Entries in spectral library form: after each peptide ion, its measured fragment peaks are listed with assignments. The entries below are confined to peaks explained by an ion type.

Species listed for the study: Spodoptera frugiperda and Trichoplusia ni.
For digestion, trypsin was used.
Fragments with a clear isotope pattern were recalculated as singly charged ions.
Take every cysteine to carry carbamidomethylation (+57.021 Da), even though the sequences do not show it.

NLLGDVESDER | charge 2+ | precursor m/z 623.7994
143.118 16 int LG-CO
158.093 3 y1-NH3
171.113 8 int LG
175.119 27 y1
200.140 100 a2
228.135 32 b2
286.137 7 int LGD
304.162 46 y2
323.208 4 b3-H2O
324.189 5 b3-NH3
341.219 16 b3
359.158 11 y6-NH3(2+)
401.166 3 int GDVE
506.221 10 y4
635.263 10 y5
734.332 26 y6
849.358 8 y7
888.362 3 y8-H2O
906.380 51 y8
1019.464 39 y9
Est. probability: 0.99

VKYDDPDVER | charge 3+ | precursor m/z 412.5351
112.087 8 immonium R-NH3
136.076 77 immonium Y
158.092 13 y1-NH3
175.119 100 y1
185.090 10 int DP-CO
213.087 24 int DP
228.170 19 b2
279.098 8 int YD
287.133 10 y2-NH3
304.162 42 y2
391.236 7 b3
394.125 9 int YDD
403.231 90 y3
407.193 11 int KYD
500.244 7 y4-H2O
506.262 15 b4
518.257 73 y4
522.221 17 int KYDD
597.296 16 y5-H2O
615.309 71 y5
621.287 29 b5
Est. probability: 0.98

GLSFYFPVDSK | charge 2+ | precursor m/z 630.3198
120.081 64 immonium F
129.102 20 y1-H2O
130.086 9 y1-NH3
136.076 66 immonium Y
143.118 76 a2
147.113 16 y1
169.134 9 int PV-CO
171.113 36 b2
197.129 8 int PV
201.123 7 int LS
207.113 72 int SF-CO
216.134 4 y2-H2O
217.134 5 int FP-CO
234.145 29 y2
235.108 25 int SF
240.134 19 b3-H2O
245.129 6 int FP
258.145 19 b3
283.143 23 int FY-CO
311.138 11 int FY
312.155 32 int PVD
331.161 5 y3-H2O
349.171 30 y3
380.163 8 int SFY-H2O
387.203 4 b4-H2O
398.171 8 int SFY
459.223 10 int FPVD
527.283 10 y5-H2O
545.294 100 y5
674.351 7 y6-H2O
692.361 42 y6
855.423 27 y7
1002.497 5 y8
1089.521 7 y9
Est. probability: 0.99

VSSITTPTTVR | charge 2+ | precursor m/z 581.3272
158.092 8 y1-NH3
159.113 22 a2
169.097 15 b2-H2O
171.113 7 int TP-CO
173.129 30 int SI-CO
175.119 51 y1
187.108 16 b2
197.128 7 int IT-H2O
199.108 7 int TP
201.123 13 int SI
215.139 5 int IT
256.130 44 b3-H2O
556.311 8 y5-NH3
573.336 65 y5
674.384 30 y6
775.431 100 y7
888.511 22 y8
957.538 10 y9-H2O
975.552 31 y9
1062.577 18 y10
Est. probability: 0.99

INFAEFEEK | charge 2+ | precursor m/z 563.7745
120.081 100 immonium F
129.103 46 y1-H2O
130.087 27 y1-NH3
147.113 45 y1
191.118 16 int FA-CO
200.140 26 a2
201.087 15 int AE
211.108 45 b2-NH3
219.113 23 int FA
228.134 97 b2
234.124 27 int NF-CO
249.123 15 int EF-CO
258.145 49 y2-H2O
262.118 20 int NF
276.155 56 y2
277.118 41 int EF
333.155 14 int NFA
348.156 32 int FAE
387.188 40 y3-H2O
405.199 23 y3
406.160 19 int EFE
462.198 12 int NFAE
477.199 14 int AEFE
552.268 65 y4
663.298 21 y5-H2O
681.309 41 y5
752.346 59 y6
899.409 57 y7
996.432 18 y8-NH3
1013.458 35 y8
Est. probability: 0.99

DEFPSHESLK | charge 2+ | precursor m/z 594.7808
110.072 66 immonium H
120.081 95 immonium F
129.102 58 y1-H2O
130.086 27 y1-NH3
147.113 40 y1
173.129 7 int SL-CO
201.123 7 int SL
217.082 61 a2
239.113 6 int HE-CO
245.077 74 b2
249.098 6 int HE-H2O
267.110 14 int HE
347.229 7 y3
354.140 6 int SHE
451.194 9 int PSHE
476.275 7 y4
538.225 8 int PSHES
613.330 14 y5
700.362 20 y6
779.406 9 y7-H2O
797.416 100 y7
944.485 20 y8
Est. probability: 0.99